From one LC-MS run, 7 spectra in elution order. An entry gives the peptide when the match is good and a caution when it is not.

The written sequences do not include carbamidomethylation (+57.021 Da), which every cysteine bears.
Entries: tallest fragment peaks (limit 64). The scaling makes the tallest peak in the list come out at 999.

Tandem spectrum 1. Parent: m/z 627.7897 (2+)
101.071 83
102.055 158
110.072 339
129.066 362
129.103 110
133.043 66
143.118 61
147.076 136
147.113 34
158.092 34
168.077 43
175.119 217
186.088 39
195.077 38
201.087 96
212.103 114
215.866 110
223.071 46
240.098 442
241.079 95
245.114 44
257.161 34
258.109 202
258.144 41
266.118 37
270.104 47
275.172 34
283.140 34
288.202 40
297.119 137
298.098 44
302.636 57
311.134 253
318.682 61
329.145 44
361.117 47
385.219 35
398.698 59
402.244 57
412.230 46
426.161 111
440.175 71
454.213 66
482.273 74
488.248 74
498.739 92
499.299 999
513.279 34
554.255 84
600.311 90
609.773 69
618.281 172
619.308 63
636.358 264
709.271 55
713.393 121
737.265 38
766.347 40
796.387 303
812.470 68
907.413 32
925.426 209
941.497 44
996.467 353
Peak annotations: y1 (175.119); y2 (288.202); y3 (402.244); y4 (499.299); y5 (636.358); y5 2+ (318.682); y6 (796.387); y6 2+ (398.698); y7 (925.426); y8 (996.467); y8 2+ (498.739); b2 (258.109); b3 (329.145); y1-NH3 (158.092); y3-NH3 (385.219); y4-NH3 (482.273); y7-H2O (907.413); y7-H2O 2+ (454.213); y9-NH3 2+ (554.255); b2-H2O (240.098); b2-NH3 (241.079); b3-H2O (311.134); b4-H2O (440.175); b6-H2O (737.265); a1 (102.055); prec-H2O 2+ (618.281); internal-AE (201.087); internal-PN (212.103); internal-CH (298.098); internal-AEC (361.117); imm(Q) (101.071); imm(H) (110.072); imm(C(cam)) (133.043)
Candidate: EQAECHPNIR selected as M+1
Posterior probability: 0.99
PTMs: only the fixed ones | Backbone bonds with an ion: 8 of 9 | Protein's organism: Echinococcus multilocularis | Observed mass: 1253.565 Da (M+1 peak)

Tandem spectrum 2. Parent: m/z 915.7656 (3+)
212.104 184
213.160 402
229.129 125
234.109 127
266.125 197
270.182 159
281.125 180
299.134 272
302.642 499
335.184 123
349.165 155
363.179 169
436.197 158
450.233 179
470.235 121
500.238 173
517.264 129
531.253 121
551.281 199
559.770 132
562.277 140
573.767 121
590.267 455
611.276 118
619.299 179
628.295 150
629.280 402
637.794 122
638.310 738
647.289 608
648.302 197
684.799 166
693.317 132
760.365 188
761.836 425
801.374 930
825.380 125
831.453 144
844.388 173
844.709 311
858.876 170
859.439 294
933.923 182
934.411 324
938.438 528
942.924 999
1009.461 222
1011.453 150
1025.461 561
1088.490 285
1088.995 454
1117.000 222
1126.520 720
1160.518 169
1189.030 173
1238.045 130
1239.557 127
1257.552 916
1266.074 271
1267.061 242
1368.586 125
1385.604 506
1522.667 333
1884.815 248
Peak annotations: y4 (450.233); y5 (551.281); y6 (638.310); y7 (801.374); y8 (938.438); y9 (1025.461); y10 (1126.520); y11 (1257.552); y11 2+ (629.280); y12 (1385.604); y12 2+ (693.317); y13 (1522.667); y13 2+ (761.836); y15 2+ (858.876); y17 (1884.815); y17 2+ (942.924); y18 2+ (1011.453); y20 2+ (1088.490); y21 2+ (1117.000); y22 2+ (1160.518); y23 2+ (1189.030); y25 2+ (1266.074); b2 (213.160); b3 (270.182); b10 (859.439); y11-H2O (1239.557); y12-NH3 (1368.586); y12-NH3 2+ (684.799); y17-H2O 2+ (933.923); y17-NH3 2+ (934.411); a10 (831.453); internal-GPG (212.104); internal-HQ (266.125); internal-GPGS (299.134); internal-GPGH (349.165); internal-GHPA (363.179); internal-PAGHH (500.238); internal-PAGHHQ (628.295); y20 2+ isotope (1088.995)
Candidate: VLGPGSGPGHPAGHHQMTSHYSTSSTR selected as M+2
Posterior probability: 0.99
PTMs: none | Backbone bonds with an ion: 19 of 26 | Protein's organism: Echinococcus multilocularis | Observed mass: 2744.275 Da (M+2 peak)

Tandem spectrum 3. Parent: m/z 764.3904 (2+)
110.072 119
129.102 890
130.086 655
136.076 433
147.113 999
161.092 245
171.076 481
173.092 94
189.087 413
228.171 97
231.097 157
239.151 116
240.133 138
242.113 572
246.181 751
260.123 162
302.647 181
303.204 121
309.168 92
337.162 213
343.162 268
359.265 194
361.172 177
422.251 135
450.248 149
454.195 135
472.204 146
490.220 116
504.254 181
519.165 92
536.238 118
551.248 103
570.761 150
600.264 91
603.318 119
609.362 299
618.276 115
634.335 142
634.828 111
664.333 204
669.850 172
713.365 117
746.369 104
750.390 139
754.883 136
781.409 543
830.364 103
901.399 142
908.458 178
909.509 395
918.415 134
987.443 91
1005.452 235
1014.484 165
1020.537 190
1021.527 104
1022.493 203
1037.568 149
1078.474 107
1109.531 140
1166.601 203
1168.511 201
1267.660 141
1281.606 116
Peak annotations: y1 (147.113); y2 (246.181); y3 (359.265); y5 (609.362); y7 (781.409); y8 (909.509); y9 (1037.568); y10 (1166.601); y11 (1267.660); y11 2+ (634.335); y12 2+ (669.850); y13 2+ (713.365); b2 (189.087); b3 (260.123); b4 (361.172); b5 (490.220); b6 (618.276); b7 (746.369); b9 (918.415); b10 (1005.452); b11 (1168.511); b12 (1281.606); y1-H2O (129.102); y1-NH3 (130.086); y2-H2O (228.171); y9-NH3 (1020.537); b2-H2O (171.076); b3-H2O (242.113); b4-H2O (343.162); b5-H2O (472.204); b6-H2O (600.264); b9-NH3 (901.399); b10-H2O (987.443); a2 (161.092); prec-H2O 2+ (754.883); internal-AT (173.092); internal-TE (231.097); imm(Y) (136.076)
Candidate: TSATEQKGDSYLVK selected as M+1
Posterior probability: 0.99
PTMs: none | Backbone bonds with an ion: 12 of 13 | Protein's organism: Echinococcus multilocularis | Observed mass: 1526.766 Da (M+1 peak)

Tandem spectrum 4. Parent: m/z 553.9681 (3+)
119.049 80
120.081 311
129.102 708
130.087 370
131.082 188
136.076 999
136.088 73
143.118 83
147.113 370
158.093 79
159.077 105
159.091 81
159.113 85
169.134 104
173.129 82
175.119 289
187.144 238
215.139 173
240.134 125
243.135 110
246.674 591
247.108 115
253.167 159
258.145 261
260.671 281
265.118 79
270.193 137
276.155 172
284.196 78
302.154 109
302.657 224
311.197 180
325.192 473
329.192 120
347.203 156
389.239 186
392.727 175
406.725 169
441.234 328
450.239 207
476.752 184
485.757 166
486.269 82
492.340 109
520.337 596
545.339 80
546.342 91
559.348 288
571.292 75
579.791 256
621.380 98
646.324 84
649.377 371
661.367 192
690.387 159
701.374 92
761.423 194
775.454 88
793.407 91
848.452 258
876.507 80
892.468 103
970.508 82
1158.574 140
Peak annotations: y1 (147.113); y2 (276.155); y3 (389.239); y5 (559.348); y6 (690.387); y7 (761.423); y8 (848.452); b2 (270.193); b4 (520.337); b4 2+ (260.671); b5 (649.377); b5 2+ (325.192); b6 2+ (406.725); b7 2+ (450.239); b8 (970.508); b8 2+ (485.757); b10 (1158.574); b10 2+ (579.791); y1-H2O (129.102); y1-NH3 (130.087); y2-H2O (258.145); b2-NH3 (253.167); b7-H2O 2+ (441.234); b8-H2O 2+ (476.752); a4 (492.340); a5 (621.380); internal-SA-CO (131.082); internal-SA (159.077); internal-LE-CO (215.139); internal-LE (243.135); internal-GLL (284.196); internal-MGL (302.154); imm(Y) (136.076)
Candidate: LRIHEYSAMGLLEK
Posterior probability: 0.99
PTMs: none | Backbone bonds with an ion: 11 of 13 | Protein's organism: Echinococcus multilocularis | Observed mass: 1658.882 Da | Termini: one end was not made by the enzyme

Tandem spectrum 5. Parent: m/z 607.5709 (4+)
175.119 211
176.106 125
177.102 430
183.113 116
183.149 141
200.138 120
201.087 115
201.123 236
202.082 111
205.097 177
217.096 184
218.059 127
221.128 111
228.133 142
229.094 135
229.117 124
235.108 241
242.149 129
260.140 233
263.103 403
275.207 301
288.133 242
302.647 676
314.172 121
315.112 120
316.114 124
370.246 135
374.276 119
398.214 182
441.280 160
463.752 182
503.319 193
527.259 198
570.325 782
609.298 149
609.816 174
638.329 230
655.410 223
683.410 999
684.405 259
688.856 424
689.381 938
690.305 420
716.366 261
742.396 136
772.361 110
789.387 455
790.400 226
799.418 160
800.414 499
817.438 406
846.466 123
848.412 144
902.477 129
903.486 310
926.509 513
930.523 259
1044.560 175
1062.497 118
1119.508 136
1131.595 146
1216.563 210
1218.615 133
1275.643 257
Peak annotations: y2 (275.207); y3 (374.276); y4 (503.319); y6 (689.381); y7 (817.438); y8 (930.523); y9 (1044.560); y10 (1131.595); y11 (1218.615); y11 2+ (609.816); y12 (1275.643); y12 2+ (638.329); y13 2+ (688.856); b2 (200.138); b4 (370.246); b5 (441.280); b6 (570.325); b7 (683.410); b8 (846.466); b9 (903.486); y7-H2O (799.418); y7-NH3 (800.414); b2-NH3 (183.113); a7 (655.410); internal-GF-CO (177.102); internal-AE (201.087); internal-EV-CO (201.123); internal-SN (202.082); internal-GF (205.097); internal-NI (228.133); internal-EV (229.117); internal-IQ (242.149); internal-IAE (314.172); internal-GEE (316.114)
Candidate: KAGIAELYGFTGSSNIQGEEVKK selected as M+1
Posterior probability: 0.99
PTMs: none | Backbone bonds with an ion: 18 of 22 | Observed mass: 2426.254 Da (M+1 peak)

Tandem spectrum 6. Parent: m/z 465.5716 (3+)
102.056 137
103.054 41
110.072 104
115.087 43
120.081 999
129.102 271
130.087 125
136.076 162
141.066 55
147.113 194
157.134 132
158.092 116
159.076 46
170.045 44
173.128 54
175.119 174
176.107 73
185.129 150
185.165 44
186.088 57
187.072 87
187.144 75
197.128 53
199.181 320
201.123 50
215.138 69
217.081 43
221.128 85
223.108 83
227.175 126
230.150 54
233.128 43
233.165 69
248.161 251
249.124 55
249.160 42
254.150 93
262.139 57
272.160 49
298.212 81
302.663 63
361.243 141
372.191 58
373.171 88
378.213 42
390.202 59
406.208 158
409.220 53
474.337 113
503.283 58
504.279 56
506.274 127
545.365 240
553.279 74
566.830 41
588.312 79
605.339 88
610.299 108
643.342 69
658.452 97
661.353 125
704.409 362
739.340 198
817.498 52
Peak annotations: y1 (147.113); y2 (262.139); y3 (390.202); y4 (503.283); y6 (661.353); b2 (186.088); y1-H2O (129.102); y1-NH3 (130.087); y3-H2O (372.191); y3-NH3 (373.171); y6-H2O (643.342); a2 (158.092); internal-LGT-H2O (254.150); internal-LGT (272.160); imm(F) (120.081)
Candidate: NAFTDALGTIQDK selected as M+1
Posterior probability: 0.99
PTMs: none | Backbone bonds with an ion: 6 of 12 | Protein's organism: Echinococcus multilocularis | Observed mass: 1393.693 Da (M+1 peak)

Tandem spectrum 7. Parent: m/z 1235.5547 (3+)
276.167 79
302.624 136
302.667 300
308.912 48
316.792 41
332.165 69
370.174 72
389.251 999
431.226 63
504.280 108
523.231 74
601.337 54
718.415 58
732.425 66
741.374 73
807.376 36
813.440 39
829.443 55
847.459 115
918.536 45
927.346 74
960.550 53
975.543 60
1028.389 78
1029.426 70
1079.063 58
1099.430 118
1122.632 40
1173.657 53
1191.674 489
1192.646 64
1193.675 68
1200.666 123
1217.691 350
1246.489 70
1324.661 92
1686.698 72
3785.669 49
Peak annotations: y4 (523.231); y8 (927.346); y9 (1028.389); y10 (1099.430); y11 (1246.489); y16 (1686.698)
Candidate: STQLFEGHEQDVNGVDIFPSGQAFATSSDDTSCR selected as M+2
Posterior probability: 0.50
Alternative assignments: STQLFEGHEQDVN[+0.9840]GVDIFPSGQAFATSSDDTSCR selected as M+1 (0.10)
A deamidated peptide is hard to tell from a heavier isotope of the unmodified one.
Observed mass: 3703.642 Da (M+2 peak)

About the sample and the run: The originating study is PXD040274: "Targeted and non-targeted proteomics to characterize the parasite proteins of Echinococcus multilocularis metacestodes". The sample analysed here came from Echinococcus multilocularis. The study characterises the proteome of in vitro grown Echinococcus multilocularis metacestodes, comparing vesicle tissue, vesicle fluid and conditioned culture medium, plus vesicle fluid from infected mice, and uses targeted proteomics to follow uptake of HA-tagged antigen B subunits. Sample details: material: metacestode vesicle tissue; method: nanoLC C18, Q Exactive, data-dependent label-free. Peptides were produced with trypsin as the protease. Fragmented by HCD.